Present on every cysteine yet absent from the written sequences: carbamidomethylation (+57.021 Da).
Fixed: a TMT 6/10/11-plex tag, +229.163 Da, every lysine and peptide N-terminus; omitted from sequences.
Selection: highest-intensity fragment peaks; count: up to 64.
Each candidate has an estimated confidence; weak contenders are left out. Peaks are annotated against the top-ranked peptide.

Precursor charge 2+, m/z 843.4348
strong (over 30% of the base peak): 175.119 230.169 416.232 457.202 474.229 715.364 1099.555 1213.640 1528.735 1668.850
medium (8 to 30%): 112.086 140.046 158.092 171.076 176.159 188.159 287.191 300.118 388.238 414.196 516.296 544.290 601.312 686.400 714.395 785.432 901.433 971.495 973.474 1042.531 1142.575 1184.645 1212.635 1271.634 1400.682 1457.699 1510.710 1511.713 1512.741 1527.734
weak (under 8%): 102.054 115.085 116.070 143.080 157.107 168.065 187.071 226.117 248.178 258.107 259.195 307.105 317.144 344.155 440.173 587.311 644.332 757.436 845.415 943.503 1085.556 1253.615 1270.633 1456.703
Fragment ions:
175.119	y1
457.202	y4-NH3
230.169	tag ion
416.232	b2
474.229	y4
1099.555	b10
715.364	y7
714.395	b5
785.432	b6
971.495	b8
544.290	b3
601.312	b4
388.238	a2
287.191	b1
686.400	a5
1212.635	b11
300.118	int(P(+15.99)GE)
901.433	y9
1142.575	y12
516.296	a3
112.086	immonium R-NH3
1042.531	b9
414.196	y8-NH3^2
171.076	int(P(+15.99)G)
1184.645	a11
158.092	y1-NH3
943.503	a8
644.332	y6
1270.633	y13
187.071	int(GE)
259.195	a1
258.107	int(EQ)
1253.615	y13-NH3
344.155	y3-NH3
1085.556	y11
587.311	y5
102.054	immonium E
143.080	int(P(+15.99)G-CO)
757.436	a6
157.107	y1-H2O
Rank 1: GEQGLAGEAGLP(+15.99)GER - 0.75
Precursor neutral mass: 1684.855 Da

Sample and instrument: Sample species: Nematostella vectensis. Recorded for this sample: material: decellularized mesoglea (extracellular matrix). Digest: trypsin. Spectrometer: Q Exactive.